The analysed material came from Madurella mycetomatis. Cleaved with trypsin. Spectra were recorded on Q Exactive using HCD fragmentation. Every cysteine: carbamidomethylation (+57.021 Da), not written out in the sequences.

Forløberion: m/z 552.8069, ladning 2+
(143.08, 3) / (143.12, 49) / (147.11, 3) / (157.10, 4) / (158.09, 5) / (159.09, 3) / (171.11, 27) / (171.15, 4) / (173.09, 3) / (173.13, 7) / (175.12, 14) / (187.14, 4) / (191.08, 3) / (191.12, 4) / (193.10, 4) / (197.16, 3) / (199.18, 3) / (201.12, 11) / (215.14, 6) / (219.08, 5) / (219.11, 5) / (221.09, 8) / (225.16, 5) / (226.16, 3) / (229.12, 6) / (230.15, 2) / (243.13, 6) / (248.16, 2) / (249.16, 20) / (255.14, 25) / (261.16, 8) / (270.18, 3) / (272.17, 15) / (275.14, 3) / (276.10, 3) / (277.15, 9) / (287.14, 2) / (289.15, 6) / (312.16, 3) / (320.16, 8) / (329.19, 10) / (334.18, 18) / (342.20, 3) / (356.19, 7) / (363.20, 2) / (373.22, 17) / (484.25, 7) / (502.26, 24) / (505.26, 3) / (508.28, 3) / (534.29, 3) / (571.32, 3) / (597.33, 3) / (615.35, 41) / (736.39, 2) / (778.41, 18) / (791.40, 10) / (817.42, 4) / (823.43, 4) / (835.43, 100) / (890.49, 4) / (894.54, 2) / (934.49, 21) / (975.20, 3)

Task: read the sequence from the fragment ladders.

Charge 2+ and m/z 552.8069 put the neutral mass of the precursor at 1103.599 Da.

Reading the y ions from the C-terminus, with water plus a proton (19.018) as the start:
y1 175.12: +156.10 = R
y2 272.17: +97.05 = P
y3 373.22: +101.05 = T
y4 502.26: +129.04 = E
y5 615.35: +113.09 = L/I
y6 778.41: +163.06 = Y
y7 835.43: +57.02 = G
y8 934.49: +99.06 = V
Step from the last y ion to MH+: 170.12 = a gap consistent with A + V, or G + L/I

From a start of one proton (1.007), the b ions read from the N-terminal end:
b2 171.11: +170.10 = a gap consistent with A + V, or G + L/I
b3 270.18: +99.07 = V

Result: [170.10 Da]VGYLETPR, incomplete where a mass is shown. I and L are not distinguished.

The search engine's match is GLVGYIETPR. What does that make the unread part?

170.10: GL, 170.106 by calculation
Peptide mass: 1103.598 Da (calculated).

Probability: 99%
Fragment ions:
y1 +R 175.12
y2 +P 272.17
y3 +T 373.22
y4 +E 502.26
y5 +I 615.35
y6 +Y 778.41
y7 +G 835.43
y8 +V 934.49
b2 +GL 171.11
b3 +V 270.18
y1-NH3 158.09
y2-NH3 255.14
y3-NH3 356.19
y4-H2O 484.25
y5-H2O 597.33
y7-H2O 817.42
a2 143.12
int(VG) 157.10
int(GY-CO) 193.10
int(IE-CO) 215.14
int(GY) 221.09
int(IE) 243.13
int(YI-CO) 249.16
int(YI) 277.15
int(VGY) 320.16
int(GYI) 334.18